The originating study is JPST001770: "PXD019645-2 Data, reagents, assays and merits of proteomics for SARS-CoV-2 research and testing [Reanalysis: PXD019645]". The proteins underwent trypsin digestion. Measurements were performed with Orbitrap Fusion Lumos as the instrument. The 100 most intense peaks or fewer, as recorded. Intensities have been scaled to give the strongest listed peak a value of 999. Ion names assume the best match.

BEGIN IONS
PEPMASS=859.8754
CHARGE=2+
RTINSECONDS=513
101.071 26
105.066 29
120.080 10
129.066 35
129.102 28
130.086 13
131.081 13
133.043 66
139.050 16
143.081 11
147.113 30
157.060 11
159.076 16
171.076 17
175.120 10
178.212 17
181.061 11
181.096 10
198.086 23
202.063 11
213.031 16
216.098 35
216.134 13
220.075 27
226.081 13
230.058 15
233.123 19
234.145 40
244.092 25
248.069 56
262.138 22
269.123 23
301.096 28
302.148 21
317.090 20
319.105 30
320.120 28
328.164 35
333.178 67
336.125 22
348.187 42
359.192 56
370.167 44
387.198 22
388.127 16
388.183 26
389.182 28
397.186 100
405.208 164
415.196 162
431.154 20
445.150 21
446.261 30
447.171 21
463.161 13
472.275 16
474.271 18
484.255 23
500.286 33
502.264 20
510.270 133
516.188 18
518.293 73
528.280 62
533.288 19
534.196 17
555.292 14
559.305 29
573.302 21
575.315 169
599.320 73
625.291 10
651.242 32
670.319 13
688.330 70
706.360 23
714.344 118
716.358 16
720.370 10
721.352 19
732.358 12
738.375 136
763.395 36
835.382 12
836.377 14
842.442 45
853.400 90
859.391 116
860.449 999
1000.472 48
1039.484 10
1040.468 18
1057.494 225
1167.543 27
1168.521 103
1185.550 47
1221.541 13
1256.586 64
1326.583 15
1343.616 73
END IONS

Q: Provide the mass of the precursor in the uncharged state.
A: 1717.736 Da, which is the difference m/z − 1.00728 multiplied by 2.

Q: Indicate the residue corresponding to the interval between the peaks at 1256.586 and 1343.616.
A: The distance between the peaks is 87.030, which fits the residue mass of serine (S), 87.032.

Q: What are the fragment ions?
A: y1+ +K = 147.113 | y2+ +S = 234.145 | y3+ +N = 348.187 | y4+ +G = 405.208 | y5+ +L = 518.293 | y6+ +G = 575.315 | y7+ +Y = 738.375 | y8+ +D = 853.400 | y9+ +F = 1000.472 | y10+ +G = 1057.494 | y11+ +Q = 1185.550 | y12+ +A = 1256.586 | y13+ +S = 1343.616 | b2+ +GA = 129.066 | b3+ +S = 216.098 | b5+ +C[Carbamidomethyl]S = 463.161 | b6+ +A = 534.196 | y1-H2O+ = 129.102 | y1-NH3+ = 130.086 | y2-H2O+ = 216.134 | y4-H2O+ = 387.198 | y4-NH3+ = 388.183 | y5-H2O+ = 500.286 | y7-H2O+ = 720.370 | y7-NH3+ = 721.352 | y8-NH3+ = 836.377 | y10-H2O+ = 1039.484 | y10-NH3+ = 1040.468 | y11-H2O+ = 1167.543 | y11-NH3+ = 1168.521 | y13-NH3+ = 1326.583 | b3-H2O+ = 198.086 | b5-H2O+ = 445.150 | b6-H2O+ = 516.188 | a2+ = 101.071 | internal AS-CO = 131.081 | internal AS = 159.076 | internal SC[Carbamidomethyl]-CO = 220.075 | internal SC[Carbamidomethyl]-H2O = 230.058 | internal SC[Carbamidomethyl] = 248.069 | internal ASC[Carbamidomethyl]-H2O = 301.096 | internal ASC[Carbamidomethyl] = 319.105 | immonium F = 120.080 | immonium C(cam) = 133.043

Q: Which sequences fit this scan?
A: {"GASC[Carbamidomethyl]SAQGFDYGLGNSK": 0.99}

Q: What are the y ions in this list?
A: y1, y2, y3, y4, y5, y6, y7, y8, y9, y10, y11, y12 and y13.